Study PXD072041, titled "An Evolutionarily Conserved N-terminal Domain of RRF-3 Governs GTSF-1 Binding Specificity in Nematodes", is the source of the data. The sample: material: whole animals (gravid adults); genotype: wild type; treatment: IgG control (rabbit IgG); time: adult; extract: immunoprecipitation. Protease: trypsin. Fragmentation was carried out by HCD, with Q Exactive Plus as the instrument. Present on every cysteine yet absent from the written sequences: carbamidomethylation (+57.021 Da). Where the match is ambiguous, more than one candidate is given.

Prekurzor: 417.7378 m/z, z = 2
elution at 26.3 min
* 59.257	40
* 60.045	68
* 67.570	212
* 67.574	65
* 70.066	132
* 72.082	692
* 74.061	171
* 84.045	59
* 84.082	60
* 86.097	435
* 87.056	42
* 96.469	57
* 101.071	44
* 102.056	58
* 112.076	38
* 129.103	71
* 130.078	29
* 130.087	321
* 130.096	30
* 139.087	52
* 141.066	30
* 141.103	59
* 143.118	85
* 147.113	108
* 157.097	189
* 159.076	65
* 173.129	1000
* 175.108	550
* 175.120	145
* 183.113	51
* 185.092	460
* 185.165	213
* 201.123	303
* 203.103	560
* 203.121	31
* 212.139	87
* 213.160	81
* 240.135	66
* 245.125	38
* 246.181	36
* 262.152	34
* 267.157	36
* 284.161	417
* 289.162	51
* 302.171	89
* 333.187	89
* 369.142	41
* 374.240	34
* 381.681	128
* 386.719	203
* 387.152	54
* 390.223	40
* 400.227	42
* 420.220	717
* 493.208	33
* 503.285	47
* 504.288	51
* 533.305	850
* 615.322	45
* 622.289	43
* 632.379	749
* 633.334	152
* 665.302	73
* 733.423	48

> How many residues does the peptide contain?
The peptide has 8 residues.

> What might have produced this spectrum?
TTVISASR, 0.99

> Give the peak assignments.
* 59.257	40 ?
* 60.045	68 Imm-S
* 67.570	212 ?
* 67.574	65 ?
* 70.066	132 ?
* 72.082	692 Imm-V
* 74.061	171 a1+
* 84.045	59 ?
* 84.082	60 ?
* 86.097	435 Imm-L/I
* 87.056	42 ?
* 96.469	57 ?
* 101.071	44 ?
* 102.056	58 ?
* 112.076	38 ?
* 129.103	71 ?
* 130.078	29 ?
* 130.087	321 ?
* 130.096	30 ?
* 139.087	52 ?
* 141.066	30 internal SA-H2O
* 141.103	59 ?
* 143.118	85 ?
* 147.113	108 ?
* 157.097	189 ?
* 159.076	65 internal SA
* 173.129	1000 internal TV-CO
* 175.108	550 a2+
* 175.120	145 y1+
* 183.113	51 internal TV-H2O
* 185.092	460 b2-H2O+
* 185.165	213 internal VI-CO
* 201.123	303 internal TV
* 203.103	560 b2+
* 203.121	31 ?
* 212.139	87 ?
* 213.160	81 internal VI
* 240.135	66 ?
* 245.125	38 y2-NH3+
* 246.181	36 ?
* 262.152	34 y2+
* 267.157	36 y5++
* 284.161	417 b3-H2O+
* 289.162	51 ?
* 302.171	89 b3+
* 333.187	89 y3+
* 369.142	41 ?
* 374.240	34 ?
* 381.681	128 ?
* 386.719	203 ?
* 387.152	54 ?
* 390.223	40 ?
* 400.227	42 ?
* 420.220	717 y4+
* 493.208	33 ?
* 503.285	47 ?
* 504.288	51 ?
* 533.305	850 y5+
* 615.322	45 ?
* 622.289	43 ?
* 632.379	749 y6+
* 633.334	152 ?
* 665.302	73 ?
* 733.423	48 y7+

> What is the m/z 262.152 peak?
It is y2+ at m/z 262.152: the last 2 residues (SR), charge 1+.